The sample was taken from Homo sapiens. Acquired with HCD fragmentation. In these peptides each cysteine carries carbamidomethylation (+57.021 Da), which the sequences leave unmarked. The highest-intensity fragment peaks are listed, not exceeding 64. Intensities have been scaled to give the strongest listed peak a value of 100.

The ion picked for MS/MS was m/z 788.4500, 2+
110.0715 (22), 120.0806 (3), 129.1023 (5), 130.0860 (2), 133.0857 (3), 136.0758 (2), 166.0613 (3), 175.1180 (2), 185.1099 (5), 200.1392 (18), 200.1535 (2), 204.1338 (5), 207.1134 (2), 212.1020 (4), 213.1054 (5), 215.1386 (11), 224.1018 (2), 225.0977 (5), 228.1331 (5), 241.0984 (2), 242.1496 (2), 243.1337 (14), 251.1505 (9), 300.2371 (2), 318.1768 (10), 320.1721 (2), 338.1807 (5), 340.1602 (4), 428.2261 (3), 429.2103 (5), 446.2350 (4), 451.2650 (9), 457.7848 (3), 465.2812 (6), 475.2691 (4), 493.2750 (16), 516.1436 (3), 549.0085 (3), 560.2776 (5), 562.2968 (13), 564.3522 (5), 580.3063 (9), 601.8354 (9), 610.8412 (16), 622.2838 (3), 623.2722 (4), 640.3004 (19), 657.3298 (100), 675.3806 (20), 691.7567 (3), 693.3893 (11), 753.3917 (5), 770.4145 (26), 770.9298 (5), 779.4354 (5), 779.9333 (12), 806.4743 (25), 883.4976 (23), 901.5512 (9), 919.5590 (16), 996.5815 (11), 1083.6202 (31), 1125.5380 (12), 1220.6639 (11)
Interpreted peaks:
| m/z | ion |
|---|---|
| 204.1338 | y2 +GK |
| 318.1768 | y3 +N |
| 446.2350 | y4 +Q |
| 560.2776 | y5 +N |
| 657.3298 | y6 +P |
| 770.4145 | y7 +L |
| 883.4976 | y8 +L |
| 996.5815 | y9 +I |
| 1083.6202 | y10 +S |
| 1220.6639 | y11 +H |
| 610.8412 | y11²⁺ |
| 243.1337 | b2 +EI |
| 493.2750 | b4 +IH |
| 580.3063 | b5 +S |
| 693.3893 | b6 +I |
| 806.4743 | b7 +L |
| 919.5590 | b8 +L |
| 129.1023 | y1-H2O |
| 130.0860 | y1-NH3 |
| 428.2261 | y4-H2O |
| 429.2103 | y4-NH3 |
| 640.3004 | y6-NH3 |
| 753.3917 | y7-NH3 |
| 601.8354 | y11-H2O²⁺ |
| 475.2691 | b4-H2O |
| 562.2968 | b5-H2O |
| 675.3806 | b6-H2O |
| 901.5512 | b8-H2O |
| 215.1386 | a2 |
| 465.2812 | a4 |
| 779.4354 | prec-H2O²⁺ |
| 779.9333 | prec-NH3²⁺ |
| 212.1020 | int(PN) |
| 225.0977 | int(HS) |
| 251.1505 | int(IH) |
| 320.1721 | int(IHS-H2O) |
| 338.1807 | int(IHS) |
| 340.1602 | int(PNQ) |
| 451.2650 | int(IIHS) |
| 110.0715 | immonium H |
Top candidate: EIIHSILLPNQNGK
Conf.: very high, 99%
Runners-up: none
Theoretical neutral mass: 1574.8780 Da; Precursor error: +4.7 ppm; Bond coverage: 11 of 13; Protein's organism: Homo sapiens; Order not shown by the fragments: E1-I2, G13-K14